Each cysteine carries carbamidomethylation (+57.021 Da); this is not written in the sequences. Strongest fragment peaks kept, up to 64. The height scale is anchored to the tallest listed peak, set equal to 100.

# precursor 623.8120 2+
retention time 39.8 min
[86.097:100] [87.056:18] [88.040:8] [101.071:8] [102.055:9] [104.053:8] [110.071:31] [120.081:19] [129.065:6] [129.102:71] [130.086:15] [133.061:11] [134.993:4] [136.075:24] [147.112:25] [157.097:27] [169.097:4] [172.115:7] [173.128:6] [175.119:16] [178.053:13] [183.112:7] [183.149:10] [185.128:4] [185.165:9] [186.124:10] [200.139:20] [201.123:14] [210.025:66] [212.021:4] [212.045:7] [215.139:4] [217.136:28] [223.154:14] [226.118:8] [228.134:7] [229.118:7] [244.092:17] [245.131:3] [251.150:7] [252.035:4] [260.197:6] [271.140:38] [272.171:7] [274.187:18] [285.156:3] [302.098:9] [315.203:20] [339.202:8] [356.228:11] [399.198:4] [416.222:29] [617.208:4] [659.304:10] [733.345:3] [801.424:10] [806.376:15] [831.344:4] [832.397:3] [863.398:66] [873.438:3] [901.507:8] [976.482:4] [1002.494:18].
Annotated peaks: 86.097 (imm. L/I), 129.102 (a2), 863.398 (y8), 271.140 (b3), 416.222 (y4), 157.097 (b2), 200.139 (NI-CO internal), 120.081 (imm. F), 87.056 (imm. N), 244.092 (NE internal), 175.119 (y1), 806.376 (y7), 659.304 (y6), 102.055 (imm. E), 228.134 (NI internal), 399.198 (y4-NH3), 976.482 (y9), 285.156 (GNI internal)
Peptide matches:
1. VGNIGFNEPGSR (confidence 99%)
Mods: none; Formula: C53H83N17O18; Calculated mass: 1245.6102 Da; Error: -0.6 ppm; Matched intensity: 48%; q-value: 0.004; Measured neutral mass: 1245.609 Da; Residues the ladder does not order: V1-G2, N7-E8, P9-S11

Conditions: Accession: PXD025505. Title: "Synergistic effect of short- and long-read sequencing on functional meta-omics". Sample conditions: organism: human gut metagenome; material: feces; clinical group: healthy; extract: protein fraction from sequential DNA/RNA/protein extraction, in-gel tryptic digest. The proteins were cleaved with trypsin. Mass spectrometer used: Q Exactive HF.